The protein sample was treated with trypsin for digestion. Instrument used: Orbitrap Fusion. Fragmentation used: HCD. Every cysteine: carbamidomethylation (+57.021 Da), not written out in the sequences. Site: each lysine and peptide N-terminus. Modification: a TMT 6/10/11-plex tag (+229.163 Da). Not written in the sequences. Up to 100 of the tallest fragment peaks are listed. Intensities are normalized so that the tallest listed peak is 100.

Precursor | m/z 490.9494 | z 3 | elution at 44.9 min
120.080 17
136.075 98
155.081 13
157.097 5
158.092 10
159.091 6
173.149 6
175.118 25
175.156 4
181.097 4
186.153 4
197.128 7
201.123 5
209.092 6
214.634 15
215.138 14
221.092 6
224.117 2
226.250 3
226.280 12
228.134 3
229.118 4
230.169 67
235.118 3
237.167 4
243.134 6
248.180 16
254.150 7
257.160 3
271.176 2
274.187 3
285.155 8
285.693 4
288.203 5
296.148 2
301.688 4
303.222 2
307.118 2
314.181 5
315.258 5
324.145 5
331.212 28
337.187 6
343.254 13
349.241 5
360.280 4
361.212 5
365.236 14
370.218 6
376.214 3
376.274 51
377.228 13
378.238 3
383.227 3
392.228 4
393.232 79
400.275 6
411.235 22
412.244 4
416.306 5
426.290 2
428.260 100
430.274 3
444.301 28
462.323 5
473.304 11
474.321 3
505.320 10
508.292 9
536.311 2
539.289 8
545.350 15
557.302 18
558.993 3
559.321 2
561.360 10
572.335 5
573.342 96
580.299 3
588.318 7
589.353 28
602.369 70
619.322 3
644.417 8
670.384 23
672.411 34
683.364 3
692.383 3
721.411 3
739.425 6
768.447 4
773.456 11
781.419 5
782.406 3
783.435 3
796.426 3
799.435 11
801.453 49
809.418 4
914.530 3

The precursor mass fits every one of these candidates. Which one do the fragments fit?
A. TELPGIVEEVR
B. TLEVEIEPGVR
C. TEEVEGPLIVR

B.

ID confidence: 0.98
Matched peaks:
158.092,y1-NH3
175.118,y1
214.634,y4 2+
230.169,cleaved tag
254.150,int(PGV)
257.160,y2-NH3
274.187,y2
303.222,a1
314.181,y3-NH3
411.235,y4-NH3
416.306,a2
426.290,b2-H2O
428.260,y4
444.301,b2
539.289,y5-H2O
545.350,a3
557.302,y5
573.342,b3
644.417,a4
670.384,y6
672.411,b4
773.456,a5
781.419,y7-H2O
782.406,y7-NH3
783.435,b5-H2O
799.435,y7
801.453,b5
914.530,b6